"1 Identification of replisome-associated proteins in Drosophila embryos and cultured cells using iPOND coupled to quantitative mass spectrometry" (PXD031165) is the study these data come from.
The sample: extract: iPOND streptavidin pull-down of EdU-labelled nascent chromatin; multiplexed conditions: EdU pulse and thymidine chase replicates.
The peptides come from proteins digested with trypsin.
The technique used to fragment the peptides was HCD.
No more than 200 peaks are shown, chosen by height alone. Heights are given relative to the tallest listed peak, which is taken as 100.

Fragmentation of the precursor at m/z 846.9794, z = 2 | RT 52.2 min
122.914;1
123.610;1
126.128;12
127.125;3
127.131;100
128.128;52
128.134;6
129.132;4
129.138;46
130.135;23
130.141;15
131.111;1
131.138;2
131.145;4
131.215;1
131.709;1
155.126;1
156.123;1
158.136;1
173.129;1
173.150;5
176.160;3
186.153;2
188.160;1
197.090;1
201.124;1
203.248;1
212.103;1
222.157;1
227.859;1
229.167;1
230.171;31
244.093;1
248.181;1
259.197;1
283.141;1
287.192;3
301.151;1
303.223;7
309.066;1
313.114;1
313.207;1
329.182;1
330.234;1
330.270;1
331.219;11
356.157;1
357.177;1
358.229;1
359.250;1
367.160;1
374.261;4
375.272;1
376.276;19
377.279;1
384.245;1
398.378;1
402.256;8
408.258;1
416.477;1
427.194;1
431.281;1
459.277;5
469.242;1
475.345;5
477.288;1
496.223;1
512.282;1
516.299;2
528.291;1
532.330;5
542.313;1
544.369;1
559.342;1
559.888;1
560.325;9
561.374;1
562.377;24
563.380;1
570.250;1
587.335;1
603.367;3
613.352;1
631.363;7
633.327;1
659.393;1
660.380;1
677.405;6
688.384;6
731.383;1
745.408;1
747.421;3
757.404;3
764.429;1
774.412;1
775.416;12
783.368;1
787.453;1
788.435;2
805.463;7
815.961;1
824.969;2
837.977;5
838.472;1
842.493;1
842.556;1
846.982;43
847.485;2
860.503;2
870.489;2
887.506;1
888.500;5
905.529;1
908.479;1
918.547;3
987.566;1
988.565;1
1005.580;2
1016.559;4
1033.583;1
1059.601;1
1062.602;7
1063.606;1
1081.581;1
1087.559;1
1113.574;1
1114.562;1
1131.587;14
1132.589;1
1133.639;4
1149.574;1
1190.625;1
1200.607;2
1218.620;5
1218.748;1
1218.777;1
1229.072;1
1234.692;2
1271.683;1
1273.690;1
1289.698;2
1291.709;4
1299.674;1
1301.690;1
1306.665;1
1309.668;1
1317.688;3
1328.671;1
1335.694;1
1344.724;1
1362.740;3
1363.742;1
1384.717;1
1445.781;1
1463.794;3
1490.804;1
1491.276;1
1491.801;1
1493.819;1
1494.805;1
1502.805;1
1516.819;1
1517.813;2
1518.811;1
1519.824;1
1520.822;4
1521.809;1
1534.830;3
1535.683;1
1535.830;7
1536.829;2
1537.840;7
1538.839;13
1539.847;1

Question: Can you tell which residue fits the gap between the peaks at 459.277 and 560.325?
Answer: The match is threonine (T): gap 101.048, residue mass 101.048.

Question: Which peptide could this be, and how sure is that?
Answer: [+229.1629]-TAGTAGSIQDSVK[+229.1629] [99%]

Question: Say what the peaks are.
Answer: tag reporter (127.13), tag reporter (128.13), tag reporter (129.14), p++ (846.98), tag ion (230.17), y3+ (562.38), tag reporter (130.14), y1+ (376.28), tag reporter (130.14), b10+ (1131.59), b7+ (775.42), tag reporter (126.13), b1+ (331.22), b4+ (560.33), b2+ (402.26), b5+ (631.36), a1+ (303.22), y8+ (1062.60), y5+ (805.46), tag reporter (128.13), b6+ (688.38), y4+ (677.41), y2+ (475.35), b8+ (888.50), p-H2O++ (837.98), b3+ (459.28), b11+ (1218.62), a4+ (532.33), b9+ (1016.56), y9+ (1133.64), tag reporter (131.15), y11+ (1291.71), a2+ (374.26), tag reporter (129.13), a7+ (747.42), y6+ (918.55), y12+ (1362.74), tag reporter (127.13), b7-H2O+ (757.40), b12+ (1317.69), a5+ (603.37), a8+ (860.50), p++ isotope (847.49), y7+ (1005.58), b8-H2O+ (870.49), y10+ (1234.69), tag reporter (131.14), y5-NH3+ (788.44), a12+ (1289.70), b11-H2O+ (1200.61), p-H2O++ isotope (838.47), a11+ (1190.63), b10-H2O+ (1113.57), b12-H2O+ (1299.67), b5-H2O+ (613.35), b4-H2O+ (542.31), y1-NH3+ (359.25), b10+ isotope (1132.59), b2-H2O+ (384.25), a9+ (988.57), y5-H2O+ (787.45), y4-NH3+ (660.38), y11-H2O+ (1273.69), QD internal (244.09), y3+ isotope (563.38), y12-H2O+ (1344.72), y3-H2O+ (544.37), b10-NH3+ (1114.56), y12+ isotope (1363.74), y7-H2O+ (987.57), y8+ isotope (1063.61), SI internal (201.12), IQD internal (357.18), y4-H2O+ (659.39), SIQ internal (329.18), AGTA internal (301.15), y1+ isotope (377.28), SI-CO internal (173.13), a3+ (431.28)

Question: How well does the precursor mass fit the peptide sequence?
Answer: m/z calculated: 846.9803. Resulting error: -1.0 ppm.